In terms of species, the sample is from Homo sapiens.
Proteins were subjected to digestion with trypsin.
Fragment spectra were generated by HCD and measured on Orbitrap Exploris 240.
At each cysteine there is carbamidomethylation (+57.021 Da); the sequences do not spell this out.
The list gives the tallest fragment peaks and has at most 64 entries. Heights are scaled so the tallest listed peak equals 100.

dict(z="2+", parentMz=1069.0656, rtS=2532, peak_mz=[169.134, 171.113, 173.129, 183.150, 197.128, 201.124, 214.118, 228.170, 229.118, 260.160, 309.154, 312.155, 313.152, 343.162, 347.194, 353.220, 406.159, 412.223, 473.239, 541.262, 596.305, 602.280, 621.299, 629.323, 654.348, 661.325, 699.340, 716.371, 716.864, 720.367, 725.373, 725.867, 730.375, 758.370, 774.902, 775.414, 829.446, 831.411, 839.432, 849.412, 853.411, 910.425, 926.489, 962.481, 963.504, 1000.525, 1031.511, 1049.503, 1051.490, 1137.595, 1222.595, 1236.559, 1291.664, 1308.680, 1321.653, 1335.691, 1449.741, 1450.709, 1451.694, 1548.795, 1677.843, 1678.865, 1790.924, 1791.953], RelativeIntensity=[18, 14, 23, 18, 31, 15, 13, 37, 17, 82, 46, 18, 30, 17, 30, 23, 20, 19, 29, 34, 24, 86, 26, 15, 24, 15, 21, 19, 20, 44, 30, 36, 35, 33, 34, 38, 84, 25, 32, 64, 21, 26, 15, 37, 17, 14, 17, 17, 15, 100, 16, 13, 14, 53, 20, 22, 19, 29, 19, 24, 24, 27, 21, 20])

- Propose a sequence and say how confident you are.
    VKPVFEEPPNPTNVEISLQ - 99%

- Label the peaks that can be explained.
  1137.60: b10, 602.28: int(PVFEE), 829.45: b7, 260.16: y2, 1308.68: y12, 309.15: int(PPN), 228.17: b2, 541.26: int(PTNVE), 774.90: b14++, 839.43: b15++, 313.15: int(NPT), 725.37: b13++, 347.19: y3, 473.24: int(PVFE), 621.30: int(PPNPTN), 1677.84: b15, 1548.80: b14, 654.35: int(PTNVEI), 1335.69: b12, 1790.92: b16, 716.86: b13-NH3++, 406.16: int(FEE), 716.37: b13-H2O++, 1449.74: b13, 343.16: int(NVE), 926.49: b8, 1291.66: y12-NH3, 1000.53: y9

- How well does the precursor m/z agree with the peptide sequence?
  The calculated m/z is 1069.0624, so the error is +3.0 ppm.